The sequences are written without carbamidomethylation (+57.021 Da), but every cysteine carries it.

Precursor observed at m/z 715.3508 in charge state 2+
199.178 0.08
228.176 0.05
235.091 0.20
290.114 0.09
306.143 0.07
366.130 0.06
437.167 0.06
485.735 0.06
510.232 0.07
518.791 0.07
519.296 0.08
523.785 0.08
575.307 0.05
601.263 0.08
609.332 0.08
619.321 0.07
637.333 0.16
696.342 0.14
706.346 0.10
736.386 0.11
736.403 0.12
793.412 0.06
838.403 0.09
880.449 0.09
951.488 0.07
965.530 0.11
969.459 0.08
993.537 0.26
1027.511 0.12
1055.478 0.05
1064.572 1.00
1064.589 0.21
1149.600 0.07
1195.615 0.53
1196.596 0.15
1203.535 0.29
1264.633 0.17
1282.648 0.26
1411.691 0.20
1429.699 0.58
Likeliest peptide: LISGEHVGSLAMSE
Probability correct: 0.99
Other contenders: none
PTMs: none
Elemental formula: C60H100N16O22S
Theoretical neutral mass: 1428.6919 Da
Precursor error: -3.4 ppm
Share of listed intensity explained: 69%
Bond coverage: 9 of 13
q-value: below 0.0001
Assigned peaks: 199.178: a(2) | 235.091: y(2) | 290.114: AMS internal | 366.130: y(3) | 437.167: y(4) | 523.785: b(11)-18(2+) | 609.332: a(6) | 619.321: b(6)-18 | 637.333: b(6) | 706.346: precursor-18(2+) | 736.403: b(7) | 793.412: b(8) | 880.449: b(9) | 993.537: b(10) | 1064.572: b(11) | 1195.615: b(12) | 1203.535: y(12) | 1264.633: b(13)-18 | 1282.648: b(13) | 1429.699: precursor

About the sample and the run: Sample source (organism): Caulobacter vibrioides NA1000. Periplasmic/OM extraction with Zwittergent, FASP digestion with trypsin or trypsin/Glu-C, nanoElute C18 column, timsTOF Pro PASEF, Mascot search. The peptides come from proteins digested with trypsin. The peptides were measured on timsTOF Pro.